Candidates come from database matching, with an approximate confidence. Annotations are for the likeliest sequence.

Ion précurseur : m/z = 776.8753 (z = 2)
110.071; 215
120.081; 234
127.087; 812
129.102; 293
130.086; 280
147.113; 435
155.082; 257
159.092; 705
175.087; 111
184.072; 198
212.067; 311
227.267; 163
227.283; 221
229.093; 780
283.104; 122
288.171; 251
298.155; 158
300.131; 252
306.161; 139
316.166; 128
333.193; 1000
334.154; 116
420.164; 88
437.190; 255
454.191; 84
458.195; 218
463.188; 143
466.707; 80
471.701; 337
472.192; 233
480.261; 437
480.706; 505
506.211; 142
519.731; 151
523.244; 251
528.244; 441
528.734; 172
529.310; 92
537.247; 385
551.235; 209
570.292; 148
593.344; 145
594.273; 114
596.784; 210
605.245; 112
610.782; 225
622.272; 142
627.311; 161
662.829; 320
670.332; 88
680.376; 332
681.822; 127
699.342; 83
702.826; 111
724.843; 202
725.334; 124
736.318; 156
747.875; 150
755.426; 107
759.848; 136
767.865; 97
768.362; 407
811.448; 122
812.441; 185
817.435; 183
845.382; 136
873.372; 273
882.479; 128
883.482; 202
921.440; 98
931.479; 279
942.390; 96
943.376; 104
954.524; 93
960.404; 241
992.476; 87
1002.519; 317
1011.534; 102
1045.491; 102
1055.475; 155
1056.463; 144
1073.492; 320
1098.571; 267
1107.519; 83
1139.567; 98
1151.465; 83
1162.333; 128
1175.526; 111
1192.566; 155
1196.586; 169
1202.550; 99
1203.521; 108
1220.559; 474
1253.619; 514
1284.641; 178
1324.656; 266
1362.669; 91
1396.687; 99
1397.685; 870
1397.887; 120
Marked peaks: 147.113 y1; 333.193 y2; 480.261 y3; 593.344 y4; 680.376 y5; 817.435 y6; 931.479 y7; 1002.519 y8; 1139.567 y9; 570.292 y9++; 1196.586 y10; 1253.619 y11; 627.311 y11++; 1324.656 y12; 662.829 y12++; 229.093 b2; 300.131 b3; 551.235 b6; 622.272 b7; 736.318 b8; 873.372 b9; 437.190 b9++; 960.404 b10; 480.706 b10++; 1073.492 b11; 537.247 b11++; 1220.559 b12; 610.782 b12++; 129.102 y1-H2O; 130.086 y1-NH3; 316.166 y2-NH3; 212.067 b2-NH3; 283.104 b3-NH3; 605.245 b7-NH3; 942.390 b10-H2O; 943.376 b10-NH3; 471.701 b10-H2O++; 472.192 b10-NH3++; 1055.475 b11-H2O; 1056.463 b11-NH3; 528.244 b11-H2O++; 528.734 b11-NH3++; 1202.550 b12-H2O; 1203.521 b12-NH3; 594.273 a7; 845.382 a9; 1045.491 a11; 1192.566 a12; 767.865 precursor-H2O++; 768.362 precursor-NH3++; 306.161 internal-FW-CO; 334.154 internal-FW; 110.071 imm. H; 120.081 imm. F; 159.092 imm. W
Possible peptides: {"NNAGGHANHSLFWK": "firm"}
Elemental formula: C69H97N23O19
Theoretical neutral mass: 1551.7331 Da
Intensity explained: 65%
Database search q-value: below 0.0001
Order taken from the database: none

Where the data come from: Protease for the digest: trypsin. How were the ions fragmented? By HCD.